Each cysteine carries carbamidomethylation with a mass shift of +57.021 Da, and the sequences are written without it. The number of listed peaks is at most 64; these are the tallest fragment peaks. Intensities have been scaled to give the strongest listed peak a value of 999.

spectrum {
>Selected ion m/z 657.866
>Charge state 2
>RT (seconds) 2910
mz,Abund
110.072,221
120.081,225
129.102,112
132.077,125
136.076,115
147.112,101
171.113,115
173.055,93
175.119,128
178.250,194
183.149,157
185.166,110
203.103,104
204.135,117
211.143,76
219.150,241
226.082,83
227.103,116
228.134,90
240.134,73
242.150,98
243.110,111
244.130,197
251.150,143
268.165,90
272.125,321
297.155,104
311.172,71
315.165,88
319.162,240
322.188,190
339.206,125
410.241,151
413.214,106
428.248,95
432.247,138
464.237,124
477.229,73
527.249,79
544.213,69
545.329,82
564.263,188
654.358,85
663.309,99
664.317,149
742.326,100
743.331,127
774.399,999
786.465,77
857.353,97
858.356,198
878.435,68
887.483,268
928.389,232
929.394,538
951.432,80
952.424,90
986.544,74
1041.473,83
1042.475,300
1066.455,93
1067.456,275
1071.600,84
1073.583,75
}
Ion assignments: 147.112 y1, 477.229 y5, 564.263 y6, 774.399 y8, 887.483 y9, 986.544 y10, 1073.583 y11, 171.113 b2, 242.150 b3, 428.248 b5, 129.102 y1-H2O, 311.172 b4-H2O, 410.241 b5-H2O, 315.165 internal GASV, 527.249 internal PISGGN(+0.98)
Best hit: LGASVIPISGGN(+0.98)TK - moderate

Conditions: The origin of the sample is Moorella thermoacetica ATCC 39073. Sample conditions: strain: ATCC 39073. Digest: trypsin. The peptide ions were fragmented by HCD; the mass spectrometer was Orbitrap Fusion Lumos.